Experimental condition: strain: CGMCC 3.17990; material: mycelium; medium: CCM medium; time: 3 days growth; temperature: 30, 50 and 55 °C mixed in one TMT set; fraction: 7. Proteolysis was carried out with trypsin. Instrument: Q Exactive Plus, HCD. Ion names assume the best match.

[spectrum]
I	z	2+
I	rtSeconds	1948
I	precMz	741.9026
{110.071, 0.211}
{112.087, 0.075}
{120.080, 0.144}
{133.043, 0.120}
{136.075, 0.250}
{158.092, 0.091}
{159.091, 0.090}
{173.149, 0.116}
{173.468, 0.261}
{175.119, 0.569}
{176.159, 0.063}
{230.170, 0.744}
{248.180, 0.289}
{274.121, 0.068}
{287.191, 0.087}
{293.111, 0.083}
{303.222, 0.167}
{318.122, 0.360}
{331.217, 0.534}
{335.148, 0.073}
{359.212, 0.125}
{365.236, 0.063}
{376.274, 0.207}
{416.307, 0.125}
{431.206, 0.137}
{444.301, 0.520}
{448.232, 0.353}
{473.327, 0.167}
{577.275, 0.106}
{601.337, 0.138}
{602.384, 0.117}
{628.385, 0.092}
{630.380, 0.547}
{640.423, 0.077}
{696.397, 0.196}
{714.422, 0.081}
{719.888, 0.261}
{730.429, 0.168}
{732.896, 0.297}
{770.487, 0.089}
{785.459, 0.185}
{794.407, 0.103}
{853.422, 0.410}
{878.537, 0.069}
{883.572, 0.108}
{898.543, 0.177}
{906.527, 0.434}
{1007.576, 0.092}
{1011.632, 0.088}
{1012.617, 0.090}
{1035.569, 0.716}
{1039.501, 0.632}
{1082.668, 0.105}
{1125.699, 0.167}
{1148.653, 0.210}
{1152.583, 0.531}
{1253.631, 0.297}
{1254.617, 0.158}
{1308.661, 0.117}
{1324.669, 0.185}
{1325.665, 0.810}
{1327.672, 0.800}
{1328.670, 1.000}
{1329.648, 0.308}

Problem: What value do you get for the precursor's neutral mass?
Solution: The calculation (m/z − 1.00728) × 2 returns 1481.791 Da.

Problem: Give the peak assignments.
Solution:
* 112.087 = imm R-NH3
* 133.043 = imm C(cam)
* 136.075 = imm Y
* 158.092 = y1-NH3+
* 159.091 = imm W
* 175.119 = y1+
* 230.170 = intact tag
* 274.121 = int LC[Carbamidomethyl]
* 293.111 = int YE
* 303.222 = a1+
* 318.122 = y2-NH3+
* 331.217 = b1+
* 335.148 = y2+
* 416.307 = a2+
* 431.206 = y3-NH3+
* 444.301 = b2+
* 448.232 = y3+
* 577.275 = y4+
* 602.384 = a3+
* 630.380 = b3+
* 732.896 = parent-H2O++
* 853.422 = y6+
* 878.537 = a5+
* 906.527 = b5+
* 1007.576 = a6+
* 1035.569 = b6+
* 1039.501 = y7+
* 1148.653 = b7+
* 1152.583 = y8+

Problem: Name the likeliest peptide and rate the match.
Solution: [TMT6plex]-TLWLYELC[Carbamidomethyl]R
How sure: 99%
Close rivals: none found
Probably mixed in: [TMT6plex]-ELEIALLAVQR/2 at m/z 742.45, with b3+ 601.337, b4+ 714.422, y7+ 770.487, b5+ 785.459, y8+ 883.572, b6+ 898.543, b7+ 1011.632, y9+ 1012.617, b8+ 1082.668, y10+ 1125.699